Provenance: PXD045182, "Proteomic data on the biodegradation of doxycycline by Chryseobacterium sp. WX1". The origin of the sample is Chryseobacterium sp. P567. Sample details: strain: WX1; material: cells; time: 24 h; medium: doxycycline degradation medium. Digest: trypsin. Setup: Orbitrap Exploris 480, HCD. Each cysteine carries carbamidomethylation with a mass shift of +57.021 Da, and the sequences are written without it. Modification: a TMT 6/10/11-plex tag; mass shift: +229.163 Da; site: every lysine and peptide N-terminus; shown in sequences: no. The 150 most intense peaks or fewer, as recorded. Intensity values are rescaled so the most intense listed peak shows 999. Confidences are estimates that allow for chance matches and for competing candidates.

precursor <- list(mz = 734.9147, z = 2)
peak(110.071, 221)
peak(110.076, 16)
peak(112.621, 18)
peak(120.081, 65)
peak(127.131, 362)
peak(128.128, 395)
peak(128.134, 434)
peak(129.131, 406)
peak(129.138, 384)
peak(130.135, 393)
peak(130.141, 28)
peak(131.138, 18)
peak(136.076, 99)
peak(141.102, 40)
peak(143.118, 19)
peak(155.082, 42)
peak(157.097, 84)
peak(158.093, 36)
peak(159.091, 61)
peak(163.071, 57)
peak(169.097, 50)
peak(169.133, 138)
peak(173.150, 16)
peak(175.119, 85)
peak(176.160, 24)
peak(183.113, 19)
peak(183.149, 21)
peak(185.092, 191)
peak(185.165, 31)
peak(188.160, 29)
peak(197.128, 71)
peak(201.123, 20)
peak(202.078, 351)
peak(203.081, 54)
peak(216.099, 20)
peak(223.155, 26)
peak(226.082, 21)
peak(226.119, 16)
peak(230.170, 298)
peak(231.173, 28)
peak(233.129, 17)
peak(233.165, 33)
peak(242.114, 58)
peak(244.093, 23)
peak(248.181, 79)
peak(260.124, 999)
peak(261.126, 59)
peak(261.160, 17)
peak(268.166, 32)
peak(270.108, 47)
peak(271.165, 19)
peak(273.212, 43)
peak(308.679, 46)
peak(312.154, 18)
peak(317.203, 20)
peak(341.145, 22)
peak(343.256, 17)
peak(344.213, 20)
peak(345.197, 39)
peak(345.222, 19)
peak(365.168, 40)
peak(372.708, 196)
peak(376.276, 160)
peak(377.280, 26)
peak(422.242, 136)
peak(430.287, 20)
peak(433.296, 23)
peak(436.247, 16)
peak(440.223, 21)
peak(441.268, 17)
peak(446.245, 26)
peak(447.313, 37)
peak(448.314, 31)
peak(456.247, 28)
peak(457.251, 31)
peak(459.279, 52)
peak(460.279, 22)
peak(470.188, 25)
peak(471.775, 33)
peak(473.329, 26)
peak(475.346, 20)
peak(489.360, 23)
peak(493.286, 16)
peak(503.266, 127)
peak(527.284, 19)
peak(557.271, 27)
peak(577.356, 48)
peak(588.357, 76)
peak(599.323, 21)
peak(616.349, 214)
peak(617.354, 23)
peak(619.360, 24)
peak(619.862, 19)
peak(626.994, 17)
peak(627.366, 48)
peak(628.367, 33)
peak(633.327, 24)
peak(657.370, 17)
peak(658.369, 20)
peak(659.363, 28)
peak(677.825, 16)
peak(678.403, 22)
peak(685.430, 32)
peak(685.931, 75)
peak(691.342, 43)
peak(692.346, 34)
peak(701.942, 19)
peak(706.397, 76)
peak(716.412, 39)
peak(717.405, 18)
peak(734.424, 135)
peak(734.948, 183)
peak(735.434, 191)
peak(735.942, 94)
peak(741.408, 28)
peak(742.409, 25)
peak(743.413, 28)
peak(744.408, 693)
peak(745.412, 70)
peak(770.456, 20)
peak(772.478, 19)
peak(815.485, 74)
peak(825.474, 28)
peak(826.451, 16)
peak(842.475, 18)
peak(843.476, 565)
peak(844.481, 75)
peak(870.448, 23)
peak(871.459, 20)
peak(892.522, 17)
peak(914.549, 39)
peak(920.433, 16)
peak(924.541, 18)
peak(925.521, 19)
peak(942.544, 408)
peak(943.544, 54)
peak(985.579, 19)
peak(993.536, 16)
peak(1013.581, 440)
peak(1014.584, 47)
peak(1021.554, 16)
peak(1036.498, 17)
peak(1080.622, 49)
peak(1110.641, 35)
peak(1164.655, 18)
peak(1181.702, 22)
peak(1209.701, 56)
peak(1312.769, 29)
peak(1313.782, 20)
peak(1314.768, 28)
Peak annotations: 163.071 = y2 +SG, 260.124 = y3 +P, 456.247 = y5 +PV, 527.284 = y6 +A, 345.197 = b1 +D, 446.245 = b2 +T, 503.266 = b3 +G, 616.349 = b4 +I, 744.408 = b5 +Q, 843.476 = b6 +V, 942.544 = b7 +V, 1013.581 = b8 +A, 1110.641 = b9 +P, 1209.701 = b10 +V, 242.114 = y3-H2O, 825.474 = b6-H2O, 826.451 = b6-NH3, 924.541 = b7-H2O, 925.521 = b7-NH3, 317.203 = a1, 588.357 = a4, 716.412 = a5, 815.485 = a6, 914.549 = a7, 1181.702 = a10, 141.102 = AP-CO internal, 157.097 = PS-CO internal, 169.097 = AP internal, 169.133 = PV-CO internal, 185.092 = PS internal, 197.128 = PV internal, 268.166 = VAP internal, 230.170 = intact tag, 127.131 = tag reporter, 128.128 = tag reporter, 128.134 = tag reporter, 129.131 = tag reporter, 129.138 = tag reporter, 130.135 = tag reporter, 130.141 = tag reporter, 131.138 = tag reporter, 231.173 = intact tag iso1, 261.126 = y3 iso1, 617.354 = b4 iso1, 745.412 = b5 iso1, 844.481 = b6 iso1, 943.544 = b7 iso1, 1014.584 = b8 iso1
First choice: DTGIQVVAPVPSG (secure)
PTMs: only the fixed ones | Formula: C62[13C]4H110N15[15N]O21 | Mass error: +0.8 ppm | Bonds covered: 11 of 12 | Measured neutral mass: 1467.815 Da | Order not fixed by the main ion series: S12-G13